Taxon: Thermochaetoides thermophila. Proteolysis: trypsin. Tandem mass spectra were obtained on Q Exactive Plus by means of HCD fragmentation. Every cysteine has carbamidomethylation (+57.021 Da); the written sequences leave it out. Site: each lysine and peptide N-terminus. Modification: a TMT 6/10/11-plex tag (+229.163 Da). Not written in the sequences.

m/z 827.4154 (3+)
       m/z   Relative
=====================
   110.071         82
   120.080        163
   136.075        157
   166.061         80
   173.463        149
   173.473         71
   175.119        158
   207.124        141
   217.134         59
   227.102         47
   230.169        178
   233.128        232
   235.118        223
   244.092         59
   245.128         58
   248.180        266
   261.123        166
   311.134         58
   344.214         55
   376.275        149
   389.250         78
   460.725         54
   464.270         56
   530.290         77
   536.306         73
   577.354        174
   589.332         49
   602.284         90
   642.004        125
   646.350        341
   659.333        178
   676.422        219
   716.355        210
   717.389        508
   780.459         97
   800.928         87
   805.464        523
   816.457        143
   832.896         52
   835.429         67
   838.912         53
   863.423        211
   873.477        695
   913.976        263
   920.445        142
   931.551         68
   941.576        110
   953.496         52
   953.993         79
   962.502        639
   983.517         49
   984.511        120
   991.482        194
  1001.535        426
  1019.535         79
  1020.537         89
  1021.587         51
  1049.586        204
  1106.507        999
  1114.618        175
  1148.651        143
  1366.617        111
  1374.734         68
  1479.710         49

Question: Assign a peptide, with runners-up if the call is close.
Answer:
1. NWEGFGADPYLQGVAGAETIR: high

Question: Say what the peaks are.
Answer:
- b8, 1106.51
- y9, 873.48
- y7, 717.39
- y10, 1001.54
- y6, 646.35
- int PY-CO, 233.13
- b5, 863.42
- b4, 716.36
- b7, 991.48
- intact tag, 230.17
- b3, 659.33
- y11, 1114.62
- int PY, 261.12
- F immonium, 120.08
- y1, 175.12
- Y immonium, 136.08
- y8, 816.46
- b6, 920.45
- y10-NH3, 984.51
- b10, 1366.62
- y3, 389.25
- b2, 530.29
- y13, 1374.73
- a5, 835.43
- int GAD, 244.09
- b1, 344.21
- y10-H2O, 983.52
- y5, 589.33
- b11, 1479.71

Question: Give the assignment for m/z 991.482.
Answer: The ion b7 gives the peak at m/z 991.482; it corresponds to the first 7 residues (NWEGFGA), charge 1+.

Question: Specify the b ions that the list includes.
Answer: b1, b2, b3, b4, b5, b6, b7, b8, b10 and b11.

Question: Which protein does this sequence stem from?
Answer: beta-glucosidase (CTHT_0010430, G0S0L4, Chaetomium thermophilum), residues 241 to 261.

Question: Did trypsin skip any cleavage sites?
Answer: Zero missed sites.